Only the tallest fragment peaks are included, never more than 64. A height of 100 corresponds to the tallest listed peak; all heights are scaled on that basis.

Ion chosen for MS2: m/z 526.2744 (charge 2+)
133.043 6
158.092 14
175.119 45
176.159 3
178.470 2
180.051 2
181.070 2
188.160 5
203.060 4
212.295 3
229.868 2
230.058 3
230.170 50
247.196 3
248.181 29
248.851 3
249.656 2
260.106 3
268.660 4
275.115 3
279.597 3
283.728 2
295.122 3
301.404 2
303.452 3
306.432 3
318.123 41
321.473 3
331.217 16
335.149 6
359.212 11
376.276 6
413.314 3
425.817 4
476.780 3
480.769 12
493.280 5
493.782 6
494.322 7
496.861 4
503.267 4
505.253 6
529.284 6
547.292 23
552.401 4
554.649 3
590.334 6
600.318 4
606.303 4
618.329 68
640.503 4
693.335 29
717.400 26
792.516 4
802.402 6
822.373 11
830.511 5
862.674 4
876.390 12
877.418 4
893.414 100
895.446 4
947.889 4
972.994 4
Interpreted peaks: [(175.119, "y_1 +R"), (335.149, "y_2 +C[Carbamidomethyl]"), (505.253, "y_4 +AV"), (606.303, "y_5 +T"), (693.335, "y_6 +S"), (359.212, "b_1 +[TMT6plex]-E"), (547.292, "b_3 +ST"), (618.329, "b_4 +A"), (717.400, "b_5 +V"), (158.092, "y_1-NH3"), (318.123, "y_2-NH3"), (529.284, "b_3-H2O"), (600.318, "b_4-H2O"), (331.217, "a_1"), (590.334, "a_4"), (260.106, "internal-VC[Carbamidomethyl]"), (133.043, "C(cam) immonium"), (230.170, "cleaved tag")]
Best hit: [TMT6plex]-ESTAVC[Carbamidomethyl]R [0.99]
Modified residues: a TMT 6/10/11-plex tag on the N-terminus and carbamidomethylation on C6; Formula: C39[13C]4H75N12[15N]O15S; Calculated monoisotopic mass: 1050.5331 Da; Precursor mass error: +1.1 ppm; Bond coverage: 6 of 6; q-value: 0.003; Species: Homo sapiens; Observed mass: 1050.534 Da; Peptide ends: one end was not made by the enzyme

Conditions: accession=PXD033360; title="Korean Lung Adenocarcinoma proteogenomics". Species: Homo sapiens. Conditions of this sample: material: lung tissue; clinical group: never-smoker lung adenocarcinoma without EGFR or ALK alteration; extract: tryptic peptides, high-pH reversed-phase fraction, global proteome; fraction: 12. Proteolysis was carried out with trypsin. Tandem mass spectra were obtained on Q Exactive by means of HCD fragmentation.